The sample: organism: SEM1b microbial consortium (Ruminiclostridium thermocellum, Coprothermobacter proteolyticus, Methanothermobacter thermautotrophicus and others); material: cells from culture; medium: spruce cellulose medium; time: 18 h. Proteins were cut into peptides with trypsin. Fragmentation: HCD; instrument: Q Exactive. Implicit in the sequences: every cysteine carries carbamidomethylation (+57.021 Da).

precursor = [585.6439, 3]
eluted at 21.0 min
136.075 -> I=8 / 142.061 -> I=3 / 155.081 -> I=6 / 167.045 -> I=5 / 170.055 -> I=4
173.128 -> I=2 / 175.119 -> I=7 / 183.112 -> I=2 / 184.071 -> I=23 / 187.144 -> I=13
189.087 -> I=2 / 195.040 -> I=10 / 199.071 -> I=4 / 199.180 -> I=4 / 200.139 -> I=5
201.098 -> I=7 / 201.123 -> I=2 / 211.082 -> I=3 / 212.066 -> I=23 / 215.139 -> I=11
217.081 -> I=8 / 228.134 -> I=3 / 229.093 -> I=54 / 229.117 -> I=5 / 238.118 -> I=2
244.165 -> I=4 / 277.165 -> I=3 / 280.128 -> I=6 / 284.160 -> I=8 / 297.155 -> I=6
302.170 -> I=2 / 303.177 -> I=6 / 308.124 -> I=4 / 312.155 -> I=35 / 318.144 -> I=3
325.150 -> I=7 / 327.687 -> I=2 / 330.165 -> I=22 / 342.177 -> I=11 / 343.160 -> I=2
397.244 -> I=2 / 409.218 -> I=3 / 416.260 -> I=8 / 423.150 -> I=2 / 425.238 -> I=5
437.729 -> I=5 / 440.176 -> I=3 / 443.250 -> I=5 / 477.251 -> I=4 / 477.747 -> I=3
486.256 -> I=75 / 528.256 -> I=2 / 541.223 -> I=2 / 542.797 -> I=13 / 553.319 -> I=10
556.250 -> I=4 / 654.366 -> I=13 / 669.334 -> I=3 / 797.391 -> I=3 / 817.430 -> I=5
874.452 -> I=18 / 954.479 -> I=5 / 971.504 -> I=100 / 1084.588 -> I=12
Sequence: NNIDTILPGYTHLQR (prob. 99%)
Mods: none; Molecular formula: C77H123N23O24; Theoretical neutral mass: 1753.9111 Da; Mass error: -0.7 ppm; Explained intensity: 85%; Species: Acetivibrio thermocellus; Neutral mass: 1753.910 Da; Stretches of unproven order: D4-I6
Peak identities:
ion	m/z
y8	971.504
y8^2	486.256
b2	229.093
int. IDT-H2O	312.155
b2-NH3	212.066
int. IDT	330.165
y7	874.452
y5	654.366
int. TI-CO	187.144
y9^2	542.797
y9	1084.588
b3	342.177
int. TI	215.139
y4	553.319
int. DT	217.081
y3	416.260
Y immonium	136.075
y1	175.119
a2	201.098
b3-NH3	325.150
int. PG	155.081
y2	303.177
y7^2	437.729
y6	817.430
y8-NH3	954.479
int. NI-CO	200.139
int. ID	229.117
int. IDTI	443.250
int. DT-H2O	199.071
y8-H2O^2	477.251
int. PGYTH	556.250
int. PGY	318.144
int. PGYTHL	669.334
y4^2	277.165
int. NI	228.134
b4-NH3	440.176
b2-H2O	211.082
y8-NH3^2	477.747
y6^2	409.218
int. DT-CO	189.087
b5-NH3	541.223
y5^2	327.687
int. ID-CO	201.123
int. NID	343.160